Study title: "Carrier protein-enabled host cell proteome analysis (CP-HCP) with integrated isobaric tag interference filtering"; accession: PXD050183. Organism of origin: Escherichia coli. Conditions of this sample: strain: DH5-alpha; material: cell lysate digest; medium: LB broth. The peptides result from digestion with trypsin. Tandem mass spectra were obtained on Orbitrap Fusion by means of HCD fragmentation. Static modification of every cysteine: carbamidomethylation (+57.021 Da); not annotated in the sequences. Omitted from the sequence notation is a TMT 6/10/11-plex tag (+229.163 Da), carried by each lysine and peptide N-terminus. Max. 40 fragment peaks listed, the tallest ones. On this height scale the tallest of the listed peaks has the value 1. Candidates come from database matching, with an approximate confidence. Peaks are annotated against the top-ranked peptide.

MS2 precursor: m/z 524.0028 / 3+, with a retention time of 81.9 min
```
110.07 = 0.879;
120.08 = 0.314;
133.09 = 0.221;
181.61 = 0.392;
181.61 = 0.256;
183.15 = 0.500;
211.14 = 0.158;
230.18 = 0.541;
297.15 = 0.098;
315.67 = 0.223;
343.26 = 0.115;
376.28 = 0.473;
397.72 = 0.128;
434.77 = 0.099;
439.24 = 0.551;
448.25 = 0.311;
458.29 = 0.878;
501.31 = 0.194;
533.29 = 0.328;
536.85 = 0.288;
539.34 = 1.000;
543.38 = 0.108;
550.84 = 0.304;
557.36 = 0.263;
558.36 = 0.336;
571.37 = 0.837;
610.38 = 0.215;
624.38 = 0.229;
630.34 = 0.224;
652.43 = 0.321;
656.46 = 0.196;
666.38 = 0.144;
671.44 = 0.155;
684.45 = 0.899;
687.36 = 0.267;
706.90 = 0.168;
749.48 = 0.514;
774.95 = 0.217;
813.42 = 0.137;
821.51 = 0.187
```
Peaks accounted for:
y1: 376.28
y2: 539.34
y3: 652.43
y4: 749.48
b1: 343.26
b2: 458.29
b3: 571.37
b4: 684.45
b5: 821.51
a3: 543.38
a4: 656.46
immonium H: 110.07
Putative peptide: LDLLHPIYK (0.99)
Elemental formula: C70[13C]8H126N14[15N]2O17
Monoisotopic mass: 1568.9696 Da
Mass error: +10.8 ppm
Explained intensity: 47%
Cleavages seen: 8 of 8
Taxon: Escherichia coli
Observed mass: 1568.987 Da